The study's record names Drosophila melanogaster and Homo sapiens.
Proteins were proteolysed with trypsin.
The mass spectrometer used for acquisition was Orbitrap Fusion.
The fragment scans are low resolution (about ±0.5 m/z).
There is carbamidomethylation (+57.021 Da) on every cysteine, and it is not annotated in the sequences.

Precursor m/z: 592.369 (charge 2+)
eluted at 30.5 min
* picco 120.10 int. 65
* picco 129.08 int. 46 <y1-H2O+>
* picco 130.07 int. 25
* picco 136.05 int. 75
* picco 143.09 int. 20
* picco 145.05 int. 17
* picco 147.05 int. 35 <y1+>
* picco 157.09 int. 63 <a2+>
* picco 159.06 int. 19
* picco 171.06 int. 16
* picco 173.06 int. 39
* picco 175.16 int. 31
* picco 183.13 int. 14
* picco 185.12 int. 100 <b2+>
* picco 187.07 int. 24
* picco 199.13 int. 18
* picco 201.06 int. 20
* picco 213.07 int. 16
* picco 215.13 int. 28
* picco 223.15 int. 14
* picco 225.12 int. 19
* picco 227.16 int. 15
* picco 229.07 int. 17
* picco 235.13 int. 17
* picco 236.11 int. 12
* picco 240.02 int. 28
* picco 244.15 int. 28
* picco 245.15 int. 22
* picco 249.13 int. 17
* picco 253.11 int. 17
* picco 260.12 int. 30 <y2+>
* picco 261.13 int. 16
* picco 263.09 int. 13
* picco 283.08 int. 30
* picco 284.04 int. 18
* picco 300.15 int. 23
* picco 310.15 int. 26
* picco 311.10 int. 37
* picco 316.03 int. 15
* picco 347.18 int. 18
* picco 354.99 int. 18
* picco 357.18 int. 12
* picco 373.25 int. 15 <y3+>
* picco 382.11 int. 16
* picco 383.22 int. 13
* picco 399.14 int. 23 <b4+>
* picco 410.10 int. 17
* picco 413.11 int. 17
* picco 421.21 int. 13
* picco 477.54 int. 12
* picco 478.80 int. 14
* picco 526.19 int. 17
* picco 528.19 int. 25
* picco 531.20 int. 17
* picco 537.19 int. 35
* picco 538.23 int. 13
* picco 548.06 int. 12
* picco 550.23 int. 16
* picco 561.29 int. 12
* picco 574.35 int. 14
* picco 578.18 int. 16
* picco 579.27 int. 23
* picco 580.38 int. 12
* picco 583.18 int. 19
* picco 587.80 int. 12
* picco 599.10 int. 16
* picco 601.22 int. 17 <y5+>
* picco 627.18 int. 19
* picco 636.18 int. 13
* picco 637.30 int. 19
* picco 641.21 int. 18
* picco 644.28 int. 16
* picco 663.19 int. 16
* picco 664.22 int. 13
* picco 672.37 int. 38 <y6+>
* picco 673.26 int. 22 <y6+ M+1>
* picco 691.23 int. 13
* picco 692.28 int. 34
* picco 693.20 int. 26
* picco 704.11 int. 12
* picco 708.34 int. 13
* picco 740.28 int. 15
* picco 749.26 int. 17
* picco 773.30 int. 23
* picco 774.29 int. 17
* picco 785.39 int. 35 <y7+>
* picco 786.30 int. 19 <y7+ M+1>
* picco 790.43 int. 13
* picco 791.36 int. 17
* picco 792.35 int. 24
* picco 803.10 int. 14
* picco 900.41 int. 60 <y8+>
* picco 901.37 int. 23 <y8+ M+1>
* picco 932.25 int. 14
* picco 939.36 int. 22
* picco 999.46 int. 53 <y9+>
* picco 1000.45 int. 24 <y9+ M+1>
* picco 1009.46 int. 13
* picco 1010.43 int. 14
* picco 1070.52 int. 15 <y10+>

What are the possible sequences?
LAVDLAEVIIK - 99%

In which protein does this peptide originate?
Transcription-associated protein 1 (Nipped-A, Q8I8U7, Drosophila melanogaster), residues 1936 to 1946.

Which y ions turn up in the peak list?
y1, y2, y3, y5, y6, y7, y8, y9 and y10.